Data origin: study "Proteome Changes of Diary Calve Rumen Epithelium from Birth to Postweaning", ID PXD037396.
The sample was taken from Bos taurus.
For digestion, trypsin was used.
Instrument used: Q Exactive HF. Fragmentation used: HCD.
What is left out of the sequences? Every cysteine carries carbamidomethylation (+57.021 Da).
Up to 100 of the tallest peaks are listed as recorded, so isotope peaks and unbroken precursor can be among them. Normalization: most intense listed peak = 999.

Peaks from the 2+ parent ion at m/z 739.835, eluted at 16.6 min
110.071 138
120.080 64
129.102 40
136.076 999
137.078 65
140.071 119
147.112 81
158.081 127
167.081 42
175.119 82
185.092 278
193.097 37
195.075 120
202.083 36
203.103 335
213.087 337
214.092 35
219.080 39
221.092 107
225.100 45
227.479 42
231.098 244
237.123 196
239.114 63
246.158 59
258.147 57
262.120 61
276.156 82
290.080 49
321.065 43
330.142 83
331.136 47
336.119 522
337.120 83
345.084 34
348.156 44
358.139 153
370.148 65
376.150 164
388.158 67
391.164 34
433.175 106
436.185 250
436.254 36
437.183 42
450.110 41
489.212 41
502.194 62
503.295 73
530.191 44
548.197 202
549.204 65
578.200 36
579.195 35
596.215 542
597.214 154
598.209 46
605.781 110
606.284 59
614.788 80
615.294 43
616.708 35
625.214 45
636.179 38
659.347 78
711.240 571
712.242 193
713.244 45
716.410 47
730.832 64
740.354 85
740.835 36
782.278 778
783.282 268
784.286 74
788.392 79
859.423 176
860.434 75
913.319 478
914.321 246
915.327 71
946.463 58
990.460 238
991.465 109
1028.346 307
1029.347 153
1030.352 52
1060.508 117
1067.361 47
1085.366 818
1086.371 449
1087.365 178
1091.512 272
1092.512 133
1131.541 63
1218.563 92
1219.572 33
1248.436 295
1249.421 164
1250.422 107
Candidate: YSHTMAEAVNEAR [0.90]
Modifications: none
Elemental formula: C61H95N19O22S
Calculated mass: 1477.6620 Da
Bonds covered: 8 of 12
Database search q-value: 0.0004
Protein match: Alpha-2-macroglobulin like 1 (A2ML1, F1MB32)
Position in protein: 702-714
Measured neutral mass: 1477.655 Da
Order not shown by the fragments: Y1-S2, A8-E11
Fragment assignments:
m/z 175.119: y1+
m/z 246.158: y2+
m/z 659.347: y6+
m/z 788.392: y7+
m/z 859.423: y8+
m/z 990.460: y9+
m/z 1091.512: y10+
m/z 614.788: y11++
m/z 388.158: b3+
m/z 489.212: b4+
m/z 605.781: y11-H2O++
m/z 370.148: b3-H2O+
m/z 730.832: prec-H2O++
m/z 433.175: internal TMAE
m/z 110.071: Imm-H
m/z 136.076: Imm-Y
m/z 137.078: Imm-Y iso1
m/z 606.284: y11-H2O++ iso1
m/z 615.294: y11++ iso1
m/z 860.434: y8+ iso1
m/z 991.465: y9+ iso1
m/z 1092.512: y10+ iso1